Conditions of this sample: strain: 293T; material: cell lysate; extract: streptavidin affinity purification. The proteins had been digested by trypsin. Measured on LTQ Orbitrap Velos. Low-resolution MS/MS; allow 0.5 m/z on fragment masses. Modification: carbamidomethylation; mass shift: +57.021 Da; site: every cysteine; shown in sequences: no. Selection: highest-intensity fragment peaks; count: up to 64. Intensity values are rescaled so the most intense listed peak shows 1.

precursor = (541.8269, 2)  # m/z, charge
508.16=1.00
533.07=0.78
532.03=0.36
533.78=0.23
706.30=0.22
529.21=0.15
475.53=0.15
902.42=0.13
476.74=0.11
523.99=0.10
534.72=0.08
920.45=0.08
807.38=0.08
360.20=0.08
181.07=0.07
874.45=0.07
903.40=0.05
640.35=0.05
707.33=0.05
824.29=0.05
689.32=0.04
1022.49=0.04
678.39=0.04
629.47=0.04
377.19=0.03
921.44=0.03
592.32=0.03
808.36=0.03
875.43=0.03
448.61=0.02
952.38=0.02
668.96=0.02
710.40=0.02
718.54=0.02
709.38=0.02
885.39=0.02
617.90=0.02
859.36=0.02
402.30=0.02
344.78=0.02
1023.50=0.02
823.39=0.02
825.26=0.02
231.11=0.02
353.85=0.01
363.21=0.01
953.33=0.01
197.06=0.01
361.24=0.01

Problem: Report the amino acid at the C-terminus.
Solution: Arginine, symbol R.

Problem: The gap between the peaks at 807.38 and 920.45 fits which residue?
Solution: That is a gap of 113.07, so it matches leucine or isoleucine (L/I) (residue mass 113.08).

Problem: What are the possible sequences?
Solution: R(+6.02)ISQSQPVR(+6.02) (confidence 99%)

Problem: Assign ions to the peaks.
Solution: {"y1": 181.07, "y3": 377.19, "y5": 592.32, "y7": 807.38, "y8": 920.45, "b3": 363.21, "b6": 706.30, "b8": 902.42, "y3-NH3": 360.20, "b6-NH3": 689.32, "b8-NH3": 885.39, "a6": 678.39, "a8": 874.45, "p-H2O++": 533.07, "p-NH3++": 533.78, "y3-NH3 iso1": 361.24, "b6 iso1": 707.33, "y7 iso1": 808.36, "y8 iso1": 921.44}

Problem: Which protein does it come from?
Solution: E3 ubiquitin-protein ligase UBR5 (UBR5, O95071), residues 1547 to 1555.

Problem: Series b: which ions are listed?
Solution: b3, b6 and b8.

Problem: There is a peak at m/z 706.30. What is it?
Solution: For m/z 706.30, the assignment is b6: the first 6 residues (RISQSQ), charge 1+.

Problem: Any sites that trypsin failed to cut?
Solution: No missed cleavages.